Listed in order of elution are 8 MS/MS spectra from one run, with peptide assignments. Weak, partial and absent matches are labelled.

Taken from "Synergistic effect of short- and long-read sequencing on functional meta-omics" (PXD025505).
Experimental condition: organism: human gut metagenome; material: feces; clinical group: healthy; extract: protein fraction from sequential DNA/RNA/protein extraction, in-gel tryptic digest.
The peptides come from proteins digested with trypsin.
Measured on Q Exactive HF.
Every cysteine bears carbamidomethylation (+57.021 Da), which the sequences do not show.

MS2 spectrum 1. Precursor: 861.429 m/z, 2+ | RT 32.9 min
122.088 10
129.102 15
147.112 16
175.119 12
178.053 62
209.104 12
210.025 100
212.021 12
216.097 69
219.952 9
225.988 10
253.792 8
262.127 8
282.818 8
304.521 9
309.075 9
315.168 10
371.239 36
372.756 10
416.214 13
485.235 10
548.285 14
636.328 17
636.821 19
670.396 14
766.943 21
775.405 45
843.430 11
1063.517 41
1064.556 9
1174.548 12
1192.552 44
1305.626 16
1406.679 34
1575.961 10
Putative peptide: SQVTIEYDDNGKPVR via the M+1 peak
Posterior probability: 99%
Modifications: none
Share of listed intensity explained: 40%
Backbone bonds with an ion: 8 of 14
Ions assigned: 216.097 -> b2, 1192.552 -> y10, 1063.517 -> y9, 371.239 -> y3, 1406.679 -> y12, 1305.626 -> y11, 670.396 -> y6, 416.214 -> b4, 1174.548 -> y10-H2O, 175.119 -> y1, 315.168 -> b3

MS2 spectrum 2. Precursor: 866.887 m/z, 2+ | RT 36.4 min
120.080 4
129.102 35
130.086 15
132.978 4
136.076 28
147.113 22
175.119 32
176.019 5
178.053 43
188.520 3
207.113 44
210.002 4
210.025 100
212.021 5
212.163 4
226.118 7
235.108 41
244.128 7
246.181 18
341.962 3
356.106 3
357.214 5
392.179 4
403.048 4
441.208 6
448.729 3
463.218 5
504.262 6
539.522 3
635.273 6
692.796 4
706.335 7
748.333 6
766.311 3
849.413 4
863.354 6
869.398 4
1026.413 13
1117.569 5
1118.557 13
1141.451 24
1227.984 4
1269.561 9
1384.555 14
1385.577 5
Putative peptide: AYLDKDYDEDEEVK via the M+1 peak
Posterior probability: 99%
Modifications: none
Share of listed intensity explained: 55%
Backbone bonds with an ion: 10 of 13
Ions assigned: 207.113 -> a2, 235.108 -> b2, 129.102 -> y1-H2O, 136.076 -> imm(Y), 1141.451 -> y9, 147.113 -> y1, 246.181 -> y2, 130.086 -> y1-NH3, 1384.555 -> y11, 1026.413 -> y8, 1269.561 -> y10, 706.335 -> b6, 244.128 -> int DK, 748.333 -> y6, 504.262 -> y4, 635.273 -> y10^2+, 863.354 -> y7, 463.218 -> b4, 357.214 -> y3-H2O, 392.179 -> int YLD, 869.398 -> b7, 692.796 -> y11^2+

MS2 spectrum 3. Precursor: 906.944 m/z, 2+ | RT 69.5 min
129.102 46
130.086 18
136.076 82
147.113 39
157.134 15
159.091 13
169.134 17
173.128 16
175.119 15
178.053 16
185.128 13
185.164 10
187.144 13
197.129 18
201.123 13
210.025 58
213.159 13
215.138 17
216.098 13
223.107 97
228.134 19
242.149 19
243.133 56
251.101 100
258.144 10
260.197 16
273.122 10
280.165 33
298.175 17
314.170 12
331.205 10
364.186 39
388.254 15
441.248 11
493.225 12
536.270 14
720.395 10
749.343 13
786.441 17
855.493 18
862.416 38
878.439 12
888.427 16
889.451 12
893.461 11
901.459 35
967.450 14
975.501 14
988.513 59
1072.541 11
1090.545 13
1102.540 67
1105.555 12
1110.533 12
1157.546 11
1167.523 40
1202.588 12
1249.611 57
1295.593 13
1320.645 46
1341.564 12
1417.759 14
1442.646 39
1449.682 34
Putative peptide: SYLEAFNSN(+0.98)GNNLQLK
Posterior probability: 98%
Modifications: deamidation on N9
Share of listed intensity explained: 56%
Backbone bonds with an ion: 11 of 15
Ions assigned: 251.101 -> b2, 223.107 -> a2, 136.076 -> imm(Y), 1102.540 -> y10, 988.513 -> y9, 1249.611 -> y11, 243.133 -> int LE, 129.102 -> y1-H2O, 1320.645 -> y12, 364.186 -> b3, 147.113 -> y1, 901.459 -> y8, 1449.682 -> y13, 242.149 -> int LQ, 228.134 -> int NL, 130.086 -> y1-NH3, 786.441 -> y7, 215.138 -> int LE-CO, 260.197 -> y2, 388.254 -> y3, 314.170 -> int LEA, 493.225 -> b4

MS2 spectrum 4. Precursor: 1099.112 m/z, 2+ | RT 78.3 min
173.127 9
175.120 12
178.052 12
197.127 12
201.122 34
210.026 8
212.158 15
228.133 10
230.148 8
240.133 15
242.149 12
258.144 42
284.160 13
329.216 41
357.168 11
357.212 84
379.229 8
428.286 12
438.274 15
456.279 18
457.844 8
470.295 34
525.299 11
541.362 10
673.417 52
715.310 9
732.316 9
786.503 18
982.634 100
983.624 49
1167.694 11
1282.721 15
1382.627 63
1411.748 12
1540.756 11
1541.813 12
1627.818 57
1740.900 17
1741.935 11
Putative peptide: VTGVVISEEDGQPVIGASVLVK via the M+1 peak
Posterior probability: 90%
Modifications: none
Share of listed intensity explained: 56%
Backbone bonds with an ion: 9 of 21
Ions assigned: 982.634 -> y10, 357.212 -> b4, 673.417 -> y7, 258.144 -> b3, 329.216 -> a4, 201.122 -> b2, 456.279 -> b5, 786.503 -> y8, 438.274 -> b5-H2O, 1282.721 -> y13, 240.133 -> b3-H2O, 242.149 -> int IGA, 197.127 -> int PV, 428.286 -> a5, 1167.694 -> y12, 525.299 -> int PVIGAS, 173.127 -> a2, 230.148 -> a3

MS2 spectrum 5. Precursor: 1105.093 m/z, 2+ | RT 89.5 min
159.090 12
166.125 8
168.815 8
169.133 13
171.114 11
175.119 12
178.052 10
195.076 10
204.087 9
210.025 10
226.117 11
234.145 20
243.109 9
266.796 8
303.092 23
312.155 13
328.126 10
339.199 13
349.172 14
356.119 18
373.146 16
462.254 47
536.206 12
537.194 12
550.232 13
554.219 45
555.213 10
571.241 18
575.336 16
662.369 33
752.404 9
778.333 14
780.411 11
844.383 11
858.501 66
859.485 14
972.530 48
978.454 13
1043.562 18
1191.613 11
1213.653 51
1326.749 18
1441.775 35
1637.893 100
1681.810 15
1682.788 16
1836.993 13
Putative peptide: SGNNPTPVDIGLANPVSILDSK via the M+1 peak
Posterior probability: 90%
Modifications: none
Share of listed intensity explained: 65%
Backbone bonds with an ion: 13 of 21
Ions assigned: 1637.893 -> y16, 858.501 -> y8, 1213.653 -> y12, 972.530 -> y9, 462.254 -> y4, 554.219 -> b6-NH3, 1441.775 -> y14, 662.369 -> y6, 234.145 -> y2, 571.241 -> b6, 356.119 -> b4-NH3, 1043.562 -> y10, 1326.749 -> y13, 575.336 -> y5, 373.146 -> b4, 349.172 -> y3, 312.155 -> int PVD, 978.454 -> b10-NH3, 171.114 -> int IG

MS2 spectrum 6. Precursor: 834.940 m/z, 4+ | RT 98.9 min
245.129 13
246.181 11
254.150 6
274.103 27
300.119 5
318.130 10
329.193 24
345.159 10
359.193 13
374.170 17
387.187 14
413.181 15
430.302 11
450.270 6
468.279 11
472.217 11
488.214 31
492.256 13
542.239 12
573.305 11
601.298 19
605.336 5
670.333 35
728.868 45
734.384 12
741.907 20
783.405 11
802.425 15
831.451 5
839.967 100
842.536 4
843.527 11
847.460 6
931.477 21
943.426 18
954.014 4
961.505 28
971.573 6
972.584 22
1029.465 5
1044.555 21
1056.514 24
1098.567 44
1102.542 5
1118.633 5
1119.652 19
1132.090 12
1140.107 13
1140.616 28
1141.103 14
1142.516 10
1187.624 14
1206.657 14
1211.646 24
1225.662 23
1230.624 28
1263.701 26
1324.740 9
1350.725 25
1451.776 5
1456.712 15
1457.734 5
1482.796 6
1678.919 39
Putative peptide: SADIKPGNCLPFENIPVGTIIHNIELYPGR via the M+2 peak
Posterior probability: 95%
Modifications: only the fixed ones
Share of listed intensity explained: 56%
Backbone bonds with an ion: 16 of 29
Ions assigned: 839.967 -> y15^2+, 1098.567 -> y9, 1678.919 -> y15, 488.214 -> int PFEN, 1140.616 -> y20^2+ iso1, 961.505 -> y8, 274.103 -> b3, 1056.514 -> b10, 329.193 -> y3, 1211.646 -> y10, 741.907 -> y13^2+, 601.298 -> int PFENI, 943.426 -> b9, 374.170 -> int PFE, 1187.624 -> b22^2+, 387.187 -> b4, 245.129 -> int PF, 492.256 -> y4, 359.193 -> a4, 1140.107 -> y20^2+, 734.384 -> y6, 542.239 -> int PGNCL, 783.405 -> b8, 468.279 -> int PVGTI, 472.217 -> b9^2+, 1324.740 -> y11, 847.460 -> y7, 254.150 -> int PVG, 1482.796 -> y13, 831.451 -> y15-NH3^2+, 605.336 -> y5

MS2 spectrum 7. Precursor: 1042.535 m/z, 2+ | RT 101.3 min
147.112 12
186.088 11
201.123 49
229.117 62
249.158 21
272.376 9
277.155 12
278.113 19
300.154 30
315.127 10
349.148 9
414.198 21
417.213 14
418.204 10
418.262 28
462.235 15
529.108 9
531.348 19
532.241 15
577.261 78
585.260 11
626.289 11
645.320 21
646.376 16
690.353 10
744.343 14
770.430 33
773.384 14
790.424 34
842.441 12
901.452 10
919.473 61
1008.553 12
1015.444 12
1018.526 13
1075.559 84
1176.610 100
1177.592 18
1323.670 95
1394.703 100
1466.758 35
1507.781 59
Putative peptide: ELFQGLAM(+15.99)EKLEKDWTK via the M+2 peak
Posterior probability: 60%
Ions assigned: 1176.610 -> y9, 1394.703 -> y11, 1323.670 -> y10, 919.473 -> y7, 1507.781 -> y12, 532.241 -> y4-NH3, 417.213 -> y3-NH3, 147.112 -> y1, 842.441 -> b8-CH4SO

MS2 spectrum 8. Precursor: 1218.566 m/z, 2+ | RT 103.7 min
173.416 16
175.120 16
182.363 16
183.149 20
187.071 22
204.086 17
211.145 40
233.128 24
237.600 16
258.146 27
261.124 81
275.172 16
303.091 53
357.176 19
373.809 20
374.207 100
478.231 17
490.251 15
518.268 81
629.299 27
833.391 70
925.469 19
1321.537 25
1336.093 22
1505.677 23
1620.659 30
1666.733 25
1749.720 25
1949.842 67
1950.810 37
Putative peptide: no peptide assigned